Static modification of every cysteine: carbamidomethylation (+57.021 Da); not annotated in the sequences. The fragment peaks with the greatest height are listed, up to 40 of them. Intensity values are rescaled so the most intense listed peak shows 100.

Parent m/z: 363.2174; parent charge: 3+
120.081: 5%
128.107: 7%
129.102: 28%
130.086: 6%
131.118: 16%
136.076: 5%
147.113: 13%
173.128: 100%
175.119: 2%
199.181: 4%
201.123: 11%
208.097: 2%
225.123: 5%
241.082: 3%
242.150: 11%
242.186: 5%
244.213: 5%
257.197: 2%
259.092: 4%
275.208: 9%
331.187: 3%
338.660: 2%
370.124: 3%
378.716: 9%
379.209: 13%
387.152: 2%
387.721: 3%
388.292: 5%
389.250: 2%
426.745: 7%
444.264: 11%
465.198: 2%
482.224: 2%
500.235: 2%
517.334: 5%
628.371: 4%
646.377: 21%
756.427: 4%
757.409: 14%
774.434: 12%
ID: SILQEELKK 99%
Monoisotopic mass: 1086.6285 Da
Precursor error: +1.7 ppm
Intensity explained: 81%
Bond coverage: 7 of 8
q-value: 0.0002
Interpreted peaks: {"147.113": "y1 +K", "275.208": "y2 +K", "388.292": "y3 +L", "517.334": "y4 +E", "646.377": "y5 +E", "774.434": "y6 +Q", "387.721": "y6^2", "444.264": "y7^2 +L", "201.123": "b2 +SI", "129.102": "y1-18", "130.086": "y1-17", "257.197": "y2-18", "628.371": "y5-18", "756.427": "y6-18", "757.409": "y6-17", "378.716": "y6-18^2", "379.209": "y6-17^2", "173.128": "a2", "241.082": "int EE-18", "242.150": "int LQ", "242.186": "int LK", "259.092": "int EE", "387.152": "int QEE", "500.235": "int LQEE"}

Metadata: The sample derives from Entamoeba histolytica HM-1:IMSS. Conditions of this sample: strain: HM-1:IMSS; material: trophozoites; genotype: HA-EhRacM overexpression; treatment: DSP crosslinking; medium: BIS medium; extract: anti-HA co-immunoprecipitation eluate. The digesting enzyme was trypsin. The mass spectrometer used for acquisition was Orbitrap Fusion Lumos.